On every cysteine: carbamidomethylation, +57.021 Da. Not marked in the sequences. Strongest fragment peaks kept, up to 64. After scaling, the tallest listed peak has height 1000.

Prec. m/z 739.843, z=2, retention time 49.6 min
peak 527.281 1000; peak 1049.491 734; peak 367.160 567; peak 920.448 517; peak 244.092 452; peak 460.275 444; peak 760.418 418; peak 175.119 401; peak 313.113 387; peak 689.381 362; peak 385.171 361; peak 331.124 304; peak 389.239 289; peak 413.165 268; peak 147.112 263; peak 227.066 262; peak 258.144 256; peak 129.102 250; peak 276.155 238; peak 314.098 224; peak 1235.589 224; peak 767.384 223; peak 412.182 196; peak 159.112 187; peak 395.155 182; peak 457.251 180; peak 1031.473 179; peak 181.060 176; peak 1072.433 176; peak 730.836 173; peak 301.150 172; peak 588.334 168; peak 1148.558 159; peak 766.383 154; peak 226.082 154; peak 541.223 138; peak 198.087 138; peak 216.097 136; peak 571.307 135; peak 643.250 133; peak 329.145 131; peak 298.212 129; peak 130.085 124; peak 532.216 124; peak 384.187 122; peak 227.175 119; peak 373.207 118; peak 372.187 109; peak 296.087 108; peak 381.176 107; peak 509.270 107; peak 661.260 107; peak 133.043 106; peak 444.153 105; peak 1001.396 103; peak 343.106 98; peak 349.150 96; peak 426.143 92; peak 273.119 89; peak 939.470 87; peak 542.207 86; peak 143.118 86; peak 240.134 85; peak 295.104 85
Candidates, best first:
* QDSVECATQALEK (0.99)
Molecular formula: C59H99N17O25S
Backbone bonds with an ion: 11 of 12
Protein: Dynein light chain 1, cytoplasmic (DYNLL1, P63167)
Residues: 19-31
Measured neutral mass: 1477.671 Da
Fragment assignments: y1 +K at 147.112, y2 +E at 276.155, y3 +L at 389.239, y4 +A at 460.275, y5 +Q at 588.334, y6 +T at 689.381, y7 +A at 760.418, y8 +C at 920.448, y9 +E at 1049.491, y10 +V at 1148.558, y11 +S at 1235.589, b2 +QD at 244.092, b3 +S at 331.124, y1-H2O at 129.102, y1-NH3 at 130.085, y2-H2O at 258.144, y5-NH3 at 571.307, y9-H2O at 1031.473, b2-H2O at 226.082, b2-NH3 at 227.066, b3-H2O at 313.113, b3-NH3 at 314.098, b4-H2O at 412.182, b4-NH3 at 413.165, b5-H2O at 541.223, b5-NH3 at 542.207, b9-H2O at 1001.396, b10-H2O at 1072.433, a2 at 216.097, p-H2O²⁺ at 730.836, internal ATQ at 301.150, internal ATQA at 372.187, immonium C(cam) at 133.043

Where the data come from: Organism: Homo sapiens. Sample details: clinical group: histologically normal; time: adult; material: gallbladder; extract: basic reversed-phase peptide fractionation; method: basic reversed-phase fractionation, LTQ Orbitrap Elite; fraction: 16. Method used for fragmentation: HCD.